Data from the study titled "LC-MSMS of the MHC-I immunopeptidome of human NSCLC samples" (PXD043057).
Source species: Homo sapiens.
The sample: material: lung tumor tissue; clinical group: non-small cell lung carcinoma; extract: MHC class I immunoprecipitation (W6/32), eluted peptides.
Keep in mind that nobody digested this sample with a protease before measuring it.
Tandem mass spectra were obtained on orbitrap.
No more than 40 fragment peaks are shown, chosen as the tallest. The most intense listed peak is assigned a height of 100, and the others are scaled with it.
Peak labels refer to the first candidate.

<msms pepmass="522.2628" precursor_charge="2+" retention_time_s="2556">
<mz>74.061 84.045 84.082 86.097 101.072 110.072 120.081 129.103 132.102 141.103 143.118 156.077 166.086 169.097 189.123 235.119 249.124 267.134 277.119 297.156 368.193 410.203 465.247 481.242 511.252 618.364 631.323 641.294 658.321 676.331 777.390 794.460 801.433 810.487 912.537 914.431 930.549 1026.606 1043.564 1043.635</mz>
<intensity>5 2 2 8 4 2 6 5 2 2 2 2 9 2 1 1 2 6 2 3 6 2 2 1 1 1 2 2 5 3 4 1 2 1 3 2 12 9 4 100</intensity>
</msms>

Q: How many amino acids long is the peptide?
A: 10 residues in total.

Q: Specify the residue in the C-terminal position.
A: Phenylalanine (F).

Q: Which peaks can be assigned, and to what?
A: {"74.061": "Imm-T", "84.045": "Imm-Q-17", "101.072": "Imm-Q", "120.081": "Imm-F", "141.103": "a2", "166.086": "y1", "169.097": "b2", "249.124": "y2-18", "267.134": "y2", "297.156": "int(PAQ)", "368.193": "b4", "410.203": "int(QPPS)", "465.247": "b5", "511.252": "int(PPSQT)", "631.323": "b7-18", "658.321": "y6-18", "676.331": "y6", "777.390": "b8"}

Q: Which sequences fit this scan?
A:
1) APAQPPSQTF, 0.99

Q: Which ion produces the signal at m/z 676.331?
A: The peak at m/z 676.331 is assigned to y6, which represents the last 6 residues (PPSQTF), charge 1+.

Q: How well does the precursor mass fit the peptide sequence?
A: The calculated value is m/z 522.2615, and the resulting error is +2.6 ppm.

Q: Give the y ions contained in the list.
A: y1, y2 and y6.

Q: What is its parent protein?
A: AF4/FMR2 family member 1 (AFF1, P51825), residues 265 to 274.